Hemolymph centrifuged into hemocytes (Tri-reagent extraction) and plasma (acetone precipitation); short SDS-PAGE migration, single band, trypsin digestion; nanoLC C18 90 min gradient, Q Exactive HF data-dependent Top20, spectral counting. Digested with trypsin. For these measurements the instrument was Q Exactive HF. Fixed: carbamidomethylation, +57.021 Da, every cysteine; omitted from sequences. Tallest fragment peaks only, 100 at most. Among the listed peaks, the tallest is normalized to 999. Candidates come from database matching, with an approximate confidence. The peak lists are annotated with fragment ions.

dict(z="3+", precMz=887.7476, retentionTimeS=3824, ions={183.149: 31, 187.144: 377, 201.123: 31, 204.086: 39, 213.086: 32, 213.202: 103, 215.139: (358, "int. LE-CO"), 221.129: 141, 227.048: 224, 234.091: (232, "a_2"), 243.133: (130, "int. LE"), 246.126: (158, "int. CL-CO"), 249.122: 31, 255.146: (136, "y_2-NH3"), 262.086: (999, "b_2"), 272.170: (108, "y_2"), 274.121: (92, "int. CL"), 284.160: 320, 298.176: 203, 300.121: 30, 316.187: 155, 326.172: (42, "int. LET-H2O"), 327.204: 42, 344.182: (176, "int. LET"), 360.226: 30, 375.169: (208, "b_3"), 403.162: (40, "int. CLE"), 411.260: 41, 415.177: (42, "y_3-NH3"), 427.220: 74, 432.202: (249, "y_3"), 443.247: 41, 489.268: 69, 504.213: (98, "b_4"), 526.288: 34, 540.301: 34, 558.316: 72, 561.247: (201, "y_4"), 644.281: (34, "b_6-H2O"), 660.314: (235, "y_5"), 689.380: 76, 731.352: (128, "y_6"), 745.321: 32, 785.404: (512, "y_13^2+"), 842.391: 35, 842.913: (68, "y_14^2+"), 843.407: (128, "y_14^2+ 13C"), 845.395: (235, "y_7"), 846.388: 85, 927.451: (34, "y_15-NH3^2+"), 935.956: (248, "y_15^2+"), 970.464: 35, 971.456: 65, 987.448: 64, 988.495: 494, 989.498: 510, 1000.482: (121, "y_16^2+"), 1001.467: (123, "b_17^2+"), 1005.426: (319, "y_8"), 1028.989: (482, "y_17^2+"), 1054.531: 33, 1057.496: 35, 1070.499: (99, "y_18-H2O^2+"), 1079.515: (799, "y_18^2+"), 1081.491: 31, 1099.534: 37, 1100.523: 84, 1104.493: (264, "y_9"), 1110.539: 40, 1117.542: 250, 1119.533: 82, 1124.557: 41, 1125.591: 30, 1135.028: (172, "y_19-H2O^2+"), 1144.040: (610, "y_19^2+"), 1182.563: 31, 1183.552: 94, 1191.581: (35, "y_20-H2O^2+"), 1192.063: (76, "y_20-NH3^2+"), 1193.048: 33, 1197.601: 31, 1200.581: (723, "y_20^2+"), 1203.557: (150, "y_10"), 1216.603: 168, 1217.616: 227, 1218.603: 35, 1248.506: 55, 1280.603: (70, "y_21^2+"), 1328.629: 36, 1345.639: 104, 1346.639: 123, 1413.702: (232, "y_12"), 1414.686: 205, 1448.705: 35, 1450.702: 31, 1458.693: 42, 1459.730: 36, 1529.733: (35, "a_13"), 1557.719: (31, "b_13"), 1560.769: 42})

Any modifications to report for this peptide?
No reportable modification.

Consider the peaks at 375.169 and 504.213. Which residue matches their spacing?
Here the gap is 129.044, a match for glutamate (E) with its residue mass of 129.043.

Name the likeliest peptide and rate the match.
TCLETGEWDRPIVVCNAVECPR (prob. 99%)

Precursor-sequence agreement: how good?
m/z (calc) = 887.7455; error = +2.4 ppm.

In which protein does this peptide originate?
Sushi, von Willebrand factor type A, EGF and pentraxin domain-containing protein 1 (DPMN_082738, A0A9D3Y9T2), residues 2363 to 2384 (shared; other genes: 1).

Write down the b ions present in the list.
b2, b3, b4, b13 and b17.

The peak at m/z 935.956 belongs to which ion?
m/z 935.956 is labelled y_15^2+, which refers to the last 15 residues (WDRPIVVCNAVECPR), charge 2+.